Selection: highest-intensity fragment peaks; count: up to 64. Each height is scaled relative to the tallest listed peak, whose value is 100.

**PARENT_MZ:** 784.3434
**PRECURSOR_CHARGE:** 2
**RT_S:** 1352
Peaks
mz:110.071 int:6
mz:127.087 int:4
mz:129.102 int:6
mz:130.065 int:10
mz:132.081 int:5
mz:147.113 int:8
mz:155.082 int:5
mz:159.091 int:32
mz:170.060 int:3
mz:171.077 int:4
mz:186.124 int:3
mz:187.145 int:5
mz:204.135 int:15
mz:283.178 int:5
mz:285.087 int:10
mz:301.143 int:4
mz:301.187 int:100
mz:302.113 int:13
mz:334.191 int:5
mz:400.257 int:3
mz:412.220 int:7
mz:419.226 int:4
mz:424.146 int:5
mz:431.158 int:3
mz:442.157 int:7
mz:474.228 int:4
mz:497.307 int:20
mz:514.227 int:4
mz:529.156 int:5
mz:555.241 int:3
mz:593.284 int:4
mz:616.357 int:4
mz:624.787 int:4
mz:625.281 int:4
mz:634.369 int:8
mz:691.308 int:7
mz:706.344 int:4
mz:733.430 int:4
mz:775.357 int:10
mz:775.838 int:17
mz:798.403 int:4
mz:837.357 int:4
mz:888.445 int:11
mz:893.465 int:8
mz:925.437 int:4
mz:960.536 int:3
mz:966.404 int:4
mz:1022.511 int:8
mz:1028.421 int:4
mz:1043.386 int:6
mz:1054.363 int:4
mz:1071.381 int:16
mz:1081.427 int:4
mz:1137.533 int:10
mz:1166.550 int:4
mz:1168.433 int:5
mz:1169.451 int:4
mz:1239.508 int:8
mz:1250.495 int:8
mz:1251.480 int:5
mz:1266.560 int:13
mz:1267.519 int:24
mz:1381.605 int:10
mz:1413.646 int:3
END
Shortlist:
* WDEDEC(+57.02)VHPVPGK, firm
Modifications: carbamidomethylation on C6; Chemical formula: C68H98N18O23S; Monoisotopic mass: 1566.6773 Da; Precursor error: -3.2 ppm; Backbone bonds with an ion: 12 of 12; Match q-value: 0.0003; Precursor neutral mass: 1566.672 Da; Order not shown by the fragments: none
Labelled peaks: 147.113 y1, 204.135 y2, 301.187 y3, 400.257 y4, 497.307 y5, 634.369 y6, 733.430 y7, 893.465 y8, 1022.511 y9, 1137.533 y10, 1266.560 y11, 1381.605 y12, 691.308 y12^2+, 302.113 b2, 431.158 b3, 1071.381 b8, 1168.433 b9, 1267.519 b10, 129.102 y1-H2O, 186.124 y2-H2O, 283.178 y3-H2O, 624.787 y11-H2O^2+, 625.281 y11-NH3^2+, 1043.386 a8, 1239.508 a10, 775.838 precursor-NH3^2+, 127.087 int(PG-CO), 155.082 int(PG), 110.071 Imm-H, 159.091 Imm-W

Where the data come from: The material is from Rattus norvegicus. Decellularized scaffolds trypsin-digested; peptides separated on EASY-nLC 1000 nano-UHPLC, NSI ionization, analysed label-free (4D) on Orbitrap Exploris 480. The sample: material: decellularized polycaprolactone fiber reinforced biotube. Proteolysis was carried out with trypsin. Method used for fragmentation: HCD.